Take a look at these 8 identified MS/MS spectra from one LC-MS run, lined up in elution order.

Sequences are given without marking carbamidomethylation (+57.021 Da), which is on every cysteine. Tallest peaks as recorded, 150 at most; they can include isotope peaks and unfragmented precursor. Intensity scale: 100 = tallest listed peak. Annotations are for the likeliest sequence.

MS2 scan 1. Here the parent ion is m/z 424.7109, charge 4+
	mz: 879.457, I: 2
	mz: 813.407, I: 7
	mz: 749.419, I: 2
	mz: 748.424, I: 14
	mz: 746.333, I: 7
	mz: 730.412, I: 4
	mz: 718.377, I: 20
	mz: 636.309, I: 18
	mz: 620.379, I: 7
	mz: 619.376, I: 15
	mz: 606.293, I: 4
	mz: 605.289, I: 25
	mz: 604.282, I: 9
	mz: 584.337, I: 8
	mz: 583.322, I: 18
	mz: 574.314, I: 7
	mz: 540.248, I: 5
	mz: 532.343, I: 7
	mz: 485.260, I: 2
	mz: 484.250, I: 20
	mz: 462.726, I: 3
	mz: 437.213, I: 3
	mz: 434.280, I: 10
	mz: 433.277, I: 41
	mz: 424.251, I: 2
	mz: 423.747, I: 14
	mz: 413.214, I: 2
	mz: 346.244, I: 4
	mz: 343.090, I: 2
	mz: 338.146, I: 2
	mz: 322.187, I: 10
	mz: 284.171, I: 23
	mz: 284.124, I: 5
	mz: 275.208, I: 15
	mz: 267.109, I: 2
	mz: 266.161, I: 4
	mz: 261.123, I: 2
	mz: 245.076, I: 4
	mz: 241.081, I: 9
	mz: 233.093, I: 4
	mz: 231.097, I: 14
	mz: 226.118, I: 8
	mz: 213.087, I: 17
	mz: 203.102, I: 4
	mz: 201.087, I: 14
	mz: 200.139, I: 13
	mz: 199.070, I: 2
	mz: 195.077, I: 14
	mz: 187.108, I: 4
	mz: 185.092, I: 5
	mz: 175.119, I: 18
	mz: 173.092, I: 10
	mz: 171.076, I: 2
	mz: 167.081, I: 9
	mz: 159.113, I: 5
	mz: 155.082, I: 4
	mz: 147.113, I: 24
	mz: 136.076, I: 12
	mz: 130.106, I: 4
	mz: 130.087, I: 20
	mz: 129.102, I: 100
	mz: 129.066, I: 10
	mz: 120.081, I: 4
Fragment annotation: b(2) at 129.066, y(1)-H2O at 129.102, y(1)-NH3 at 130.087, y(1)-H2O iso1 at 130.106, y(1) at 147.113, y(2) at 275.208, y(3) at 346.244, y(4) at 433.277, y(4) iso1 at 434.280, y(5) at 532.343, y(6) at 619.376, y(6) iso1 at 620.379, y(7)-H2O at 730.412, y(7) at 748.424, y(8) at 879.457
Rank 1: AGSNKETEMESVSAKK (confident)
Modified residues: none
Mass error: -0.0 ppm
Order taken from the database: A1-G2, S3-E8
Apparently also in the isolation window: EEAETEVAEHK (3+, m/z 424.53): y(2) at 284.171, y(3) at 413.214, y(4) at 484.250, y(5) at 583.322, y(7) at 813.407

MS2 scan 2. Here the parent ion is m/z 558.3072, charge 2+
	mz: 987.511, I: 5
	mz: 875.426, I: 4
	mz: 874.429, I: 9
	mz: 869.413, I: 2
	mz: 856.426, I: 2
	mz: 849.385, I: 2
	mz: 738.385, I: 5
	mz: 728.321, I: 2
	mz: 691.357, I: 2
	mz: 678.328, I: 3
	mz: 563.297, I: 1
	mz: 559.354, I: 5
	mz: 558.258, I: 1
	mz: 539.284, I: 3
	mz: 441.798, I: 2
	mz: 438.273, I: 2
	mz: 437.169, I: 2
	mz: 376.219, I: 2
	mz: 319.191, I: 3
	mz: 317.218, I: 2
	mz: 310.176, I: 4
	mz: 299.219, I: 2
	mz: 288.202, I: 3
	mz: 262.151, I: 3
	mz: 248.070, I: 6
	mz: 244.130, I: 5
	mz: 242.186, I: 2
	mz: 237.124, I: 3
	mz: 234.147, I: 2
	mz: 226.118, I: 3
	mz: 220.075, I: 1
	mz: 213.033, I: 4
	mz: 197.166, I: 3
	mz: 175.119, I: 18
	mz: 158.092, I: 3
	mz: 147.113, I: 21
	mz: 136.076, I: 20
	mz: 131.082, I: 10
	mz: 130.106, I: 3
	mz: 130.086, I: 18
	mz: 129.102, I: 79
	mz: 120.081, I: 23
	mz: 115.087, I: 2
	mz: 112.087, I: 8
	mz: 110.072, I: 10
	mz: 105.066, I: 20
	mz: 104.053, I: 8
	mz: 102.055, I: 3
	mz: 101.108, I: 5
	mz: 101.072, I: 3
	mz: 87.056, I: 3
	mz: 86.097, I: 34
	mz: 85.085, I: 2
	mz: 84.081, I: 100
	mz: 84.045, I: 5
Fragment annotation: Imm-K-NH3 at 84.081, Imm-K-NH3 iso1 at 85.085, Imm-L/I at 86.097, a(1) at 101.108, Imm-F at 120.081, y(1)-H2O at 129.102, y(1)-NH3 at 130.086, y(1)-H2O iso1 at 130.106, Imm-Y at 136.076, y(1) at 147.113, b(2) at 242.186, y(2) at 310.176, internal SSFD at 437.169, y(3) at 438.273, y(7)-H2O at 856.426, y(7) at 874.429, y(7) iso1 at 875.426, y(8) at 987.511
Rank 1: KLSSFDKYK (confident)
Modified residues: none
Mass error: -2.2 ppm
Order taken from the database: S3-D6

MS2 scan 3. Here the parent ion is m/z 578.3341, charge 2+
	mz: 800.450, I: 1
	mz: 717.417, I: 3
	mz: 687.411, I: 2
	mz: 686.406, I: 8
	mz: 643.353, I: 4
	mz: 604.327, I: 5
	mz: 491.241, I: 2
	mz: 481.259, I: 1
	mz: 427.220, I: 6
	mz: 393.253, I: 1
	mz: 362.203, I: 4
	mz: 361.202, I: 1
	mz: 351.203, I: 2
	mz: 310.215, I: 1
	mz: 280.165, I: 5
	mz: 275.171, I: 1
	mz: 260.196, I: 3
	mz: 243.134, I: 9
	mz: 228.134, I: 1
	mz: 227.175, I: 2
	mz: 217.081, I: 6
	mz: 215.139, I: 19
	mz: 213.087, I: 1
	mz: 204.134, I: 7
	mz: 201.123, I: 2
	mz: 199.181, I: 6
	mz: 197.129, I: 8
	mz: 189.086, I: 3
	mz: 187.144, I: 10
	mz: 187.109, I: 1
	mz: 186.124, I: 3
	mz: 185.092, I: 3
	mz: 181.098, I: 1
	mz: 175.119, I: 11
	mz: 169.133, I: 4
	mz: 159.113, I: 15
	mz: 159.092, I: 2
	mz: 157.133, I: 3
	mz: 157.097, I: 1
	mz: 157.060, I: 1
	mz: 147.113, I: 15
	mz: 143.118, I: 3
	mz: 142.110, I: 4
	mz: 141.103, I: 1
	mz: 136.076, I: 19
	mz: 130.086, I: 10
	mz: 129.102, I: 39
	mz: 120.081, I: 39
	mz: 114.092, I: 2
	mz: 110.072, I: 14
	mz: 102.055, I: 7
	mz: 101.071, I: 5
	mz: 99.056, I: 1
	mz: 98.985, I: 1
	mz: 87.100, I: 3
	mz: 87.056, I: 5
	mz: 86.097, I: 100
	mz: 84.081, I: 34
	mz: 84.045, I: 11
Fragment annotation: Imm-E-H2O at 84.045, Imm-K-NH3 at 84.081, Imm-L/I at 86.097, Imm-L/I iso1 at 87.100, a(1) at 102.055, y(1)-H2O at 129.102, y(1)-NH3 at 130.086, y(1) at 147.113, y(2)-H2O at 186.124, y(2)-NH3 at 187.109, y(2) at 204.134, y(3) at 275.171, internal PVL at 310.215, y(4) at 362.203, y(5) at 491.241, y(6) at 604.327, y(7) at 717.417
Rank 1: EPVLLLESAGK (confident)
Modified residues: none
Mass error: -0.9 ppm
Order taken from the database: E1-L4

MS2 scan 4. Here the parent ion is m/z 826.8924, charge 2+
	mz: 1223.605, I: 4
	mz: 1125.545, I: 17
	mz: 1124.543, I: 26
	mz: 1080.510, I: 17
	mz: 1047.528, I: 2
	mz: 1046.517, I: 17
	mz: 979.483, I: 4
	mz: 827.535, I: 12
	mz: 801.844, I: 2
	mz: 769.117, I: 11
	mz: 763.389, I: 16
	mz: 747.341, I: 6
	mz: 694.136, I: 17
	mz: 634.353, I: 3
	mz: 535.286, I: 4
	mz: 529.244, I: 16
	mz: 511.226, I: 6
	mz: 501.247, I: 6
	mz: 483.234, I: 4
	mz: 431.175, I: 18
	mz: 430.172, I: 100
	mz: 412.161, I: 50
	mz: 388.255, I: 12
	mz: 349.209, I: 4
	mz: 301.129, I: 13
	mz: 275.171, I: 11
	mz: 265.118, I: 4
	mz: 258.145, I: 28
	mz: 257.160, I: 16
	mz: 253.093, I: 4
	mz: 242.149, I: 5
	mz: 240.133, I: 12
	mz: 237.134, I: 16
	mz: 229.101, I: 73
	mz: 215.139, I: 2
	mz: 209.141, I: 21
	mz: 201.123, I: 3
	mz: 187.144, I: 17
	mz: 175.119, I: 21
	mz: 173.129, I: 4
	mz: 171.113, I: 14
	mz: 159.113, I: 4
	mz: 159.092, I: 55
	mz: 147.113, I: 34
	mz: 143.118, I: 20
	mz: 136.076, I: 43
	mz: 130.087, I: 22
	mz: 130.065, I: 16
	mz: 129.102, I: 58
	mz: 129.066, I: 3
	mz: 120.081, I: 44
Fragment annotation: y(1)-H2O at 129.102, y(1)-NH3 at 130.087, Imm-Y at 136.076, internal VA-CO at 143.118, y(1) at 147.113, Imm-W at 159.092, internal VA at 171.113, internal HV-CO at 209.141, internal HV at 237.134, internal LQ at 242.149, y(2)-H2O at 257.160, y(2)-NH3 at 258.145, a(2) at 265.118, y(2) at 275.171, internal YH at 301.129, y(3) at 388.255, b(3)-H2O at 412.161, b(3) at 430.172, b(3) iso1 at 431.175, a(4) at 501.247, b(4)-H2O at 511.226, b(4) at 529.244, y(9) at 1124.543, y(9) iso1 at 1125.545, y(10) at 1223.605
Rank 1: EYHVADYSNWLQK (fairly confident)
Modified residues: none
Mass error: +4.3 ppm
Order taken from the database: E1-H3, A5-W10

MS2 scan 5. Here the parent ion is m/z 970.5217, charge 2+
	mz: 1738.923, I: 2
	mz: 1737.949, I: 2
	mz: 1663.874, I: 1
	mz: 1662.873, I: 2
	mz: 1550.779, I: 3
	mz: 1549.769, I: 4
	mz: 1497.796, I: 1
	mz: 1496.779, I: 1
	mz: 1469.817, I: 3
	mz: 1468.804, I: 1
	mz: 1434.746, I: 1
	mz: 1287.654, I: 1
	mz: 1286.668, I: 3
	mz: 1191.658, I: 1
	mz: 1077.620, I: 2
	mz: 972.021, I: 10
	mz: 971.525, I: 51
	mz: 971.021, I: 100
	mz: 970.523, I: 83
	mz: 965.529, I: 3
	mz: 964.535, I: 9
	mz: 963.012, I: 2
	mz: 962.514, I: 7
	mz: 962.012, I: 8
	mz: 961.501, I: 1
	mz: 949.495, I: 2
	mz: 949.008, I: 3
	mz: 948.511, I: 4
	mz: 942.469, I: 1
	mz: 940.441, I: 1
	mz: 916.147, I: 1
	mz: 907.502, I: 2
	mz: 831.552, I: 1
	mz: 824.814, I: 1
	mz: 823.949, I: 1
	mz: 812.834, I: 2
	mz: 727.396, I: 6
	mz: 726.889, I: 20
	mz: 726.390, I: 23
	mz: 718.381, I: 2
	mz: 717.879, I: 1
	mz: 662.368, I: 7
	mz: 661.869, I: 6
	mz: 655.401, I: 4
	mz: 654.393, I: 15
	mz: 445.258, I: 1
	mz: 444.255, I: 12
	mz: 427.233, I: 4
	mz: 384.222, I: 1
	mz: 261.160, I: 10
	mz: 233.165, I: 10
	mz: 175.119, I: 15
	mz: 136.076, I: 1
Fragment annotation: y(1) at 175.119, a(2) at 233.165, b(2) at 261.160, y(4)-NH3 at 427.233, y(4) at 444.255, y(4) iso1 at 445.258, y(6) at 654.393, y(6) iso1 at 655.401, y(12)²⁺ at 661.869, y(12)²⁺ iso1 at 662.368, y(13)-NH3²⁺ at 717.879, y(13)-NH3²⁺ iso1 at 718.381, y(13)²⁺ at 726.390, y(13)²⁺ iso1 at 726.889, y(13)²⁺ iso2 at 727.396, y(8)-NH3 at 907.502, precursor-NH3²⁺ at 962.012, precursor-NH3²⁺ iso1 at 962.514, precursor-NH3²⁺ iso2 at 963.012, y(9)-NH3 at 964.535, precursor²⁺ at 970.523, precursor²⁺ iso1 at 971.021, precursor²⁺ iso2 at 971.525, precursor²⁺ iso3 at 972.021, y(10)-NH3 at 1077.620, y(11)-NH3 at 1191.658, y(13)-NH3 at 1434.746, b(13) at 1496.779, y(14)-NH3 at 1549.769, y(14)-NH3 iso1 at 1550.779
Rank 1: FLIDENNLGNRPIPTAR (fairly confident)
Modified residues: none
Mass error: +0.7 ppm
Order taken from the database: F1-L2, I3-D4, N6-R11, P12-I13, P14-A16

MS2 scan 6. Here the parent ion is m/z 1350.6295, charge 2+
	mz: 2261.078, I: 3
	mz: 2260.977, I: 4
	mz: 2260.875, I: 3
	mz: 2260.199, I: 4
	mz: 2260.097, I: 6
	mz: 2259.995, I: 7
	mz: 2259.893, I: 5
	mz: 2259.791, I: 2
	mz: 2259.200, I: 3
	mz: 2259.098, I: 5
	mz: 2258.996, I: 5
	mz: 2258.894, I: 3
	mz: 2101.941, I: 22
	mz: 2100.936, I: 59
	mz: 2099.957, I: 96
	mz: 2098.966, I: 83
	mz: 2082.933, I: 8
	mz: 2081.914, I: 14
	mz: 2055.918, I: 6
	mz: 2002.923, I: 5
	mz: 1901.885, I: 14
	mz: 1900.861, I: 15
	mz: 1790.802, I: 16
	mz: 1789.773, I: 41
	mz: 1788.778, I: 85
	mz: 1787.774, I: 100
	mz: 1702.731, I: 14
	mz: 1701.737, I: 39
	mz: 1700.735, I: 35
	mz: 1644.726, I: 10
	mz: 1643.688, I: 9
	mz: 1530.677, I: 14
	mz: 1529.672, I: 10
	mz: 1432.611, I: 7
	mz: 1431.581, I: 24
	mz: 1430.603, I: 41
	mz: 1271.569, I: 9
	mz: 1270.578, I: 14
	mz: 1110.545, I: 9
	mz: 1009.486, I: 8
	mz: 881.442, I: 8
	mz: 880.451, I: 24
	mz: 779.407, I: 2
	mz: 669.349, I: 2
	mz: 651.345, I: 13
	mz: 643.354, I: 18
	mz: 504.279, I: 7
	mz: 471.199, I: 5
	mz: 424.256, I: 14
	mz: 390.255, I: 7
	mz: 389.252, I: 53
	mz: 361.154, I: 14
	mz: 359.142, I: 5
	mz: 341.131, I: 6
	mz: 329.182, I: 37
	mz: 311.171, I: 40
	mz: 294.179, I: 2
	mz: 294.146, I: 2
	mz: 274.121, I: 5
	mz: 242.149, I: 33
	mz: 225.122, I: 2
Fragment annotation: b(2)-NH3 at 225.122, b(2) at 242.149, internal LC at 274.121, b(3)-H2O at 311.171, b(3) at 329.182, internal CPT-H2O at 341.131, internal CPT at 359.142, internal SLC at 361.154, y(3) at 389.252, y(3) iso1 at 390.255, b(4)-H2O at 424.256, y(4) at 504.279, y(5) at 651.345, y(6) at 779.407, y(7) at 880.451, y(8) at 1009.486, y(9) at 1110.545, y(10) at 1270.578, y(11) at 1430.603, y(12) at 1529.672, y(12) iso1 at 1530.677, y(14) at 1700.735, y(14) iso1 at 1701.737, y(14) iso2 at 1702.731, y(15) at 1787.774, y(15) iso1 at 1788.778, y(15) iso2 at 1789.773, y(16) at 1900.861, y(18)-NH3 at 2081.914, y(18)-NH3 iso1 at 2082.933, y(18) at 2098.966, y(18) iso1 at 2099.957, y(19) at 2258.996
Rank 1: IQSLCPTISGNVCCTETQFDTLR (confident)
Modified residues: only the fixed ones
Mass error: +3.4 ppm
Order taken from the database: I1-Q2, P6-T7, G10-N11, T21-R23

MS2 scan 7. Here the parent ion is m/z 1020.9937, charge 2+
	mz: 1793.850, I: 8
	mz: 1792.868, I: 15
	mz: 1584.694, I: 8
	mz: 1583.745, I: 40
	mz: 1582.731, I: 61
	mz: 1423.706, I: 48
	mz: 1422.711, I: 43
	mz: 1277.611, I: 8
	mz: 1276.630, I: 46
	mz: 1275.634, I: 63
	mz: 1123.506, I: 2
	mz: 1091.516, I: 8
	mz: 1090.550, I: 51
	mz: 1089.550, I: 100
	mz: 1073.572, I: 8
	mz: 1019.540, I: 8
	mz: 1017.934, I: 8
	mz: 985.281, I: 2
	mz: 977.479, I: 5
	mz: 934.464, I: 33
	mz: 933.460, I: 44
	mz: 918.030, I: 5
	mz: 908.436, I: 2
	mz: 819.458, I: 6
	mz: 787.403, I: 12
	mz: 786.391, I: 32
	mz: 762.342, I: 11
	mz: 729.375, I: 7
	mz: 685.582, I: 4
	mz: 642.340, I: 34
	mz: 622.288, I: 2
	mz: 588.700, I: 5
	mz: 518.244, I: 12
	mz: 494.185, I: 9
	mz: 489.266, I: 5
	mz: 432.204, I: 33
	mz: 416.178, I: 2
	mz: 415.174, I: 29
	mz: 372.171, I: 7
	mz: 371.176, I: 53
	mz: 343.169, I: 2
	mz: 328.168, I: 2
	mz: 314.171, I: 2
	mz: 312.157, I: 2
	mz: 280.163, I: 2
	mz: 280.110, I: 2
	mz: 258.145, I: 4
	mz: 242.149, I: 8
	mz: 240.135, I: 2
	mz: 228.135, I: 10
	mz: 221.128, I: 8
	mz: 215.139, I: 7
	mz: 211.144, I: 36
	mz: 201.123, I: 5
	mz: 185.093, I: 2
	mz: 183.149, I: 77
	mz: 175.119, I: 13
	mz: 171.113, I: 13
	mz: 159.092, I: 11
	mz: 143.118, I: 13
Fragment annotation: Imm-W at 159.092, y(1) at 175.119, internal PI-CO at 183.149, internal SP at 185.093, internal PI at 211.144, a(2) at 221.128, b(3)-H2O at 328.168, internal PIC at 371.176, y(3)-NH3 at 415.174, y(3)-NH3 iso1 at 416.178, y(3) at 432.204, internal CFW at 494.185, internal PICF at 518.244, y(5) at 642.340, y(6) at 729.375, y(7) at 786.391, y(8) at 933.460, y(8) iso1 at 934.464, y(10) at 1089.550, y(10) iso1 at 1090.550, y(11) at 1275.634, y(11) iso1 at 1276.630, y(12) at 1422.711, y(12) iso1 at 1423.706, y(13) at 1582.731, y(13) iso1 at 1583.745, y(15) at 1792.868
Rank 1: FTPICFWGVFGSPLPCR (confident)
Modified residues: only the fixed ones
Mass error: -1.1 ppm
Order taken from the database: F1-T2, P3-I4, G8-V9, P13-L14, P15-C16

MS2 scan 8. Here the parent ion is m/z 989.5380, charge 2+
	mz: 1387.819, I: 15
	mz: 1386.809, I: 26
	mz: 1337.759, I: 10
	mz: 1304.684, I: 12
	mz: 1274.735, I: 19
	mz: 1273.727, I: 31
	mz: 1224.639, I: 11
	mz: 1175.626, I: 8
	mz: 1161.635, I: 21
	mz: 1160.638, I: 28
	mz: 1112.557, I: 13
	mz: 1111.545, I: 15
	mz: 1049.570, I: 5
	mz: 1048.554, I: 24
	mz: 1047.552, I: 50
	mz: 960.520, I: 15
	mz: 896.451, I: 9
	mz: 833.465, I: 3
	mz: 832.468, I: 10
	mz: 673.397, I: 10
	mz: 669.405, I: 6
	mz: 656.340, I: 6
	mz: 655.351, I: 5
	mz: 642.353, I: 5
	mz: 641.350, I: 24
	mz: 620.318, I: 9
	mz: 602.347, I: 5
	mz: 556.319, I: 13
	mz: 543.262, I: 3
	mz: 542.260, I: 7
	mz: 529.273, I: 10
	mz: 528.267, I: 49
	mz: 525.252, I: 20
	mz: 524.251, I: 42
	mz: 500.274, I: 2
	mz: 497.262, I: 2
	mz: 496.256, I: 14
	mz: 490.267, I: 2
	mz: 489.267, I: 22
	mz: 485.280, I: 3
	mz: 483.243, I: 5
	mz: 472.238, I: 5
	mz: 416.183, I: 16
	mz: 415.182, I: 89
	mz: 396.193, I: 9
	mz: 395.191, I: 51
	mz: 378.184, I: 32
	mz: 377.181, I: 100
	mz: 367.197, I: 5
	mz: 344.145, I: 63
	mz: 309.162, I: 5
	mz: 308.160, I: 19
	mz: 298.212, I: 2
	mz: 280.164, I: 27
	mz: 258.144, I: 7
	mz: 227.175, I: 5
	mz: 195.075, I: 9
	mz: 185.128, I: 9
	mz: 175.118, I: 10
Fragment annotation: y(1) at 175.118, internal IAI at 298.212, b(3) at 344.145, b(4) at 415.182, b(4) iso1 at 416.183, y(4)-CH4SO at 485.280, a(5) at 500.274, b(5) at 528.267, b(5) iso1 at 529.273, y(5)-CH4SO at 556.319, y(5) at 620.318, b(6) at 641.350, b(6) iso1 at 642.353, y(6)-CH4SO at 669.405, y(7)-CH4SO at 832.468, y(7)-CH4SO iso1 at 833.465, y(8)-CH4SO at 960.520, y(9)-CH4SO at 1047.552, y(9)-CH4SO iso1 at 1048.554, y(9) at 1111.545, y(9) iso1 at 1112.557, y(10)-CH4SO at 1160.638, y(10)-CH4SO iso1 at 1161.635, y(10) at 1224.639, y(11)-CH4SO at 1273.727, y(11)-CH4SO iso1 at 1274.735, y(12)-CH4SO at 1386.809, y(12)-CH4SO iso1 at 1387.819
Rank 1: DDIAIILLSQYIANM(ox)IR (confident)
Modified residues: oxidation on M15
Mass error: +0.5 ppm
Order taken from the database: D1-I3, S9-I12, A13-I16

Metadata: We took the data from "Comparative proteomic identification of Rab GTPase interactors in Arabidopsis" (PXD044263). Sample source (organism): Arabidopsis thaliana. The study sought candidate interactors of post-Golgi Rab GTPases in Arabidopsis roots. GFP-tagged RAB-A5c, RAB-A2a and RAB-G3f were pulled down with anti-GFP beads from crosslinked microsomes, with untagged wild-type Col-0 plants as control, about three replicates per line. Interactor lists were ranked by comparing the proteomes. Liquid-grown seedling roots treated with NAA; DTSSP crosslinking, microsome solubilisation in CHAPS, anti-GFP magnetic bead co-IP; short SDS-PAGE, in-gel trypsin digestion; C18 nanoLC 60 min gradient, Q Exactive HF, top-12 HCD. Sample details: strain: Col-0; material: roots; treatment: naphthyl acetic acid; dose: 5 µM; time: 3 days after treatment (17 days growth); medium: 0.3x Murashige and Skoog, 1% sucrose, liquid; extract: anti-GFP co-immunoprecipitation of crosslinked microsomes. Protease for the digest: trypsin.